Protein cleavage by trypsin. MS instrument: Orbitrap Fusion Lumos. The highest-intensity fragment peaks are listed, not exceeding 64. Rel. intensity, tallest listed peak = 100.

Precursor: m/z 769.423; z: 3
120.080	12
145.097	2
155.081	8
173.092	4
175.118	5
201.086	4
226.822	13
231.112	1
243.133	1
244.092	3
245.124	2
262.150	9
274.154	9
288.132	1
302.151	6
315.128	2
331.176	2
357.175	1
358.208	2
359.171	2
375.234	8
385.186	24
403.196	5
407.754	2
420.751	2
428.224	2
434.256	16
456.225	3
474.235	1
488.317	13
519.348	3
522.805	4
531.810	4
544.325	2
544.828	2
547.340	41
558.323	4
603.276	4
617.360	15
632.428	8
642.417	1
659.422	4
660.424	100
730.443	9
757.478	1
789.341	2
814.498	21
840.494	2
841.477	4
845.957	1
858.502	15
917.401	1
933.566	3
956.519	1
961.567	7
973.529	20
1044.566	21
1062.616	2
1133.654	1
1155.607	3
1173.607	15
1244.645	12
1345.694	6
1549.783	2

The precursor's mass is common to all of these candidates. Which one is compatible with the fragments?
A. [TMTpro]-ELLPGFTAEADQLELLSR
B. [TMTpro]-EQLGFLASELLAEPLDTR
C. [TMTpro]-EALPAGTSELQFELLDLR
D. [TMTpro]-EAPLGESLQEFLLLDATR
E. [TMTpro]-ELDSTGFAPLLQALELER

A fits best. Matches (b and y ions) = 21 for A, 2 for B, 2 for C, 2 for D and 3 for E.

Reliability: very high
Fragment assignments: imm(F) at 120.080, int. TA-CO at 145.097, int. PG at 155.081, int. TA at 173.092, y1 at 175.118, int. AE at 201.086, int. LE at 243.133, int. DQ at 244.092, y2-NH3 at 245.124, y2 at 262.150, int. PGF at 302.151, int. ADQ at 315.128, int. DQL at 357.175, y3-NH3 at 358.208, y3 at 375.234, int. PGFT at 403.196, y7-H2O 2+ at 420.751, b1 at 434.256, int. PGFTA at 474.235, y4 at 488.317, a2 at 519.348, b2 at 547.340, int. PGFTAE at 603.276, y5 at 617.360, a3 at 632.428, b3-H2O at 642.417, b3 at 660.424, y6 at 730.443, b4 at 757.478, b5 at 814.498, y7-H2O at 840.494, y7-NH3 at 841.477, y7 at 858.502, a6 at 933.566, b6 at 961.567, y8 at 973.529, y9 at 1044.566, b7 at 1062.616, b8 at 1133.654, y10-H2O at 1155.607, y10 at 1173.607, y11 at 1244.645, y12 at 1345.694, y14 at 1549.783